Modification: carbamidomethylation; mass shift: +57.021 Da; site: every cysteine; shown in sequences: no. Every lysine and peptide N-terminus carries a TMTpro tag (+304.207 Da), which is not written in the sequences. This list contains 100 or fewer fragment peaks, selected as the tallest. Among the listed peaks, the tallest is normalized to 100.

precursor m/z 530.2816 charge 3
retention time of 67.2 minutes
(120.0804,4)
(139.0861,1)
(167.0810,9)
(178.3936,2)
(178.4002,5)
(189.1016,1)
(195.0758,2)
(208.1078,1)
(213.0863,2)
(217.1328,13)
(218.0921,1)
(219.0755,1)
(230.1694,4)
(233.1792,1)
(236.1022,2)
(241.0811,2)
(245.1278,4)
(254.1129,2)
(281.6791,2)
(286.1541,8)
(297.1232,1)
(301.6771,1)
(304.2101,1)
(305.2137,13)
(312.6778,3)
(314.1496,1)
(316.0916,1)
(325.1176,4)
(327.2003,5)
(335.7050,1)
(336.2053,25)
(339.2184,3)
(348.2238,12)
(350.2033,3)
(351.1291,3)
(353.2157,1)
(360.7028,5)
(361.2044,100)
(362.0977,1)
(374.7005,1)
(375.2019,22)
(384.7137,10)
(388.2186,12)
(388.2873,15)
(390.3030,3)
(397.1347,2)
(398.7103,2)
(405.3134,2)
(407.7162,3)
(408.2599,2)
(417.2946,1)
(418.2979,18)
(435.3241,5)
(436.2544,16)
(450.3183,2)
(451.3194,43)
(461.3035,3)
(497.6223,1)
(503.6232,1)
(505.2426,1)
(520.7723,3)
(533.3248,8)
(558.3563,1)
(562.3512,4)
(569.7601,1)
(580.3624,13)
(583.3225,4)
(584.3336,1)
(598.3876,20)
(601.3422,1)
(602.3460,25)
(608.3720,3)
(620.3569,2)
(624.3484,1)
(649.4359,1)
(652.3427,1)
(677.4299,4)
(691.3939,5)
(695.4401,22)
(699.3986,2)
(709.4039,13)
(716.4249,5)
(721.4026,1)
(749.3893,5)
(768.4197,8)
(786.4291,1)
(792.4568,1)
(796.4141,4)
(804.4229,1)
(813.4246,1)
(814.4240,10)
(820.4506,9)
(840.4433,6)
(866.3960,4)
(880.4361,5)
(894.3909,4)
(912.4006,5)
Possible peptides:
1. MFS[Dehydrated]PMEEK (prob. 0.90)
Elemental formula: C59[13C]14H115N11[15N]4O19S2
Calculated mass: 1587.8286 Da
Mass error: -3.5 ppm
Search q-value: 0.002
Protein match: AF4/FMR2 family member 4 (AFF4, Q9UHB7)
Residues: 692-699
Peak assignments: {"imm. F": 120.0804, "y2-H2O++": 281.6791, "whole tag": 305.2137, "a1+": 408.2599, "b1+": 436.2544, "y1+": 451.3194, "y2-H2O+": 562.3512, "y2+": 580.3624, "b2+": 583.3225, "a3+": 624.3484, "b3+": 652.3427, "y3-H2O+": 691.3939, "y3+": 709.4039, "a4+": 721.4026, "b4+": 749.3893, "y4+": 840.4433, "b5+": 880.4361}

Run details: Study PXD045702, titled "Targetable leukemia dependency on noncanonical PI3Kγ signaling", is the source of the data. Organism: Homo sapiens. The study examines the dependency of acute leukemia cells on noncanonical PI3Kγ signaling, including PAK1 as a substrate, and the effects of the PI3Kγ inhibitor eganelisib. These runs are two injections of one TMTpro-18plex multiplexed phosphopeptide-enriched sample, so the conditions are mixed within each run. Sample conditions: extract: phosphopeptide enrichment (Fe-NTA). The proteins had been digested by trypsin. Acquired on Orbitrap Fusion Lumos with HCD.